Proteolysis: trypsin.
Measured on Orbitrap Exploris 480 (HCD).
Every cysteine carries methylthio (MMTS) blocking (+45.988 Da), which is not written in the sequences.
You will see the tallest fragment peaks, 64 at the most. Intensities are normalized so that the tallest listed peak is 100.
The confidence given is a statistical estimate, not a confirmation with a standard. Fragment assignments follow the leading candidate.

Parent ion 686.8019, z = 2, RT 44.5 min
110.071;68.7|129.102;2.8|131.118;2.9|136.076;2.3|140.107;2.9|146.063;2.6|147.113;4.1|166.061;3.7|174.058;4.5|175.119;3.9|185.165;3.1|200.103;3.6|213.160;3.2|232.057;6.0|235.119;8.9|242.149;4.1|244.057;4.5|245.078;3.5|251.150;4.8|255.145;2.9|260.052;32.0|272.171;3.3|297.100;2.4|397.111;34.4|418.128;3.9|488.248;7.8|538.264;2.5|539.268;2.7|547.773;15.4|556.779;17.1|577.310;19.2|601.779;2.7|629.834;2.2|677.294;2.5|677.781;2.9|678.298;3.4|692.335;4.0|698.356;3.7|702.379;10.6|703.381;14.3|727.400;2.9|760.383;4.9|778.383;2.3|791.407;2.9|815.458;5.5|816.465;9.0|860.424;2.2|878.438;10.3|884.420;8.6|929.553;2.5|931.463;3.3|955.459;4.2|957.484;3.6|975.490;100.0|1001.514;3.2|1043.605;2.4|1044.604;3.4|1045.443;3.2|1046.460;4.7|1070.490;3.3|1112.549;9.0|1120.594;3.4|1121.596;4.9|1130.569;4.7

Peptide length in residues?
The peptide has 12 residues.

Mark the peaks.
| m/z | ion |
|---|---|
| 175.119 | y1 |
| 698.356 | y6 |
| 884.420 | y8 |
| 955.459 | y9 |
| 1070.490 | y10 |
| 174.058 | b1 |
| 418.128 | b3 |
| 146.063 | a1 |
| 677.781 | precursor-H2O++ |
| 110.071 | imm(H) |

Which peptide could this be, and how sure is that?
[+42.0106]-MEDAGEDASIHR
Assignment confidence: probable
Competing matches: -